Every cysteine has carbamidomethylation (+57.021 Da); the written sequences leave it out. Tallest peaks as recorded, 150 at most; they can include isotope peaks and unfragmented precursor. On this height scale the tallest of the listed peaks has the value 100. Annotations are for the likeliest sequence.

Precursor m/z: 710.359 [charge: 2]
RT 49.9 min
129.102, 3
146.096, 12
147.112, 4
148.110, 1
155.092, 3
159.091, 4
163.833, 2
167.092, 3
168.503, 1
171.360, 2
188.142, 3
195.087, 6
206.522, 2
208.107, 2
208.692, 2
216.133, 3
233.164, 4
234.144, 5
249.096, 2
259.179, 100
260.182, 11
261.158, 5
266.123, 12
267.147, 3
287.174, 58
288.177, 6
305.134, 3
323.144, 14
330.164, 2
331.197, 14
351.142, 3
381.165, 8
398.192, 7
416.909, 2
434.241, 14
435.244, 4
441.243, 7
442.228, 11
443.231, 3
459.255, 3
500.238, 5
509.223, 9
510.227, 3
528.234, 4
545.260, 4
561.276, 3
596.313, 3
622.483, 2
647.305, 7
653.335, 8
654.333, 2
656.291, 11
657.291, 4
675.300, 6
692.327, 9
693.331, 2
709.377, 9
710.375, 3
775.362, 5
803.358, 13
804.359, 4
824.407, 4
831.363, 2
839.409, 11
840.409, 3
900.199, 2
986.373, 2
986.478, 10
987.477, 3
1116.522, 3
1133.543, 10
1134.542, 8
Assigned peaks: y1 +K 147.112, y2 +S 234.144, y3 +P 331.197, y4 +Q 459.255, y5 +H 596.313, y6 +G 653.335, y7 +W 839.409, y8 +F 986.478, y9 +F 1133.543, b2 +[+26.0157]-FL 287.174, b3 +F 434.241, b6 +FWG 824.407, b8++ +HQ 545.260, y1-H2O 129.102, y2-H2O 216.133, y4-H2O 441.243, y4-NH3 442.228, y9-NH3 1116.522, a1 146.096, a2 259.179, internal GH-CO 167.092, internal GH 195.087, internal LF-CO 233.164, internal LF 261.158, internal HQ 266.123, internal GHQ 323.144, internal WGH 381.165, internal WGHQ 509.223, internal FWGH 528.234, immonium W 159.091, a2 iso1 260.182, b2 iso1 288.177, b3 iso1 435.244, y4-NH3 iso1 443.231, internal WGHQ iso1 510.227, y6 iso1 654.333, y7 iso1 840.409, y8 iso1 987.477, y9 iso1 1134.542
Proposed sequence: [+26.0157]-FLFFWGHQPSK (fairly confident)
PTMs: an acetaldehyde adduct on the N-terminus; Matched intensity: 76%; Bonds covered: 9 of 10; Precursor neutral mass: 1418.703 Da

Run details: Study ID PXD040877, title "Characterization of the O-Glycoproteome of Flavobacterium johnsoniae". The specimen is from Flavobacterium johnsoniae UW101. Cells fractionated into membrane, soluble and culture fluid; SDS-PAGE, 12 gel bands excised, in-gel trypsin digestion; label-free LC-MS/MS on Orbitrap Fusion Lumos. Sample details: strain: UW101; material: soluble fraction; extract: SDS-PAGE gel bands, trypsin digest. The proteins underwent trypsin digestion. Instrument = Orbitrap Fusion Lumos.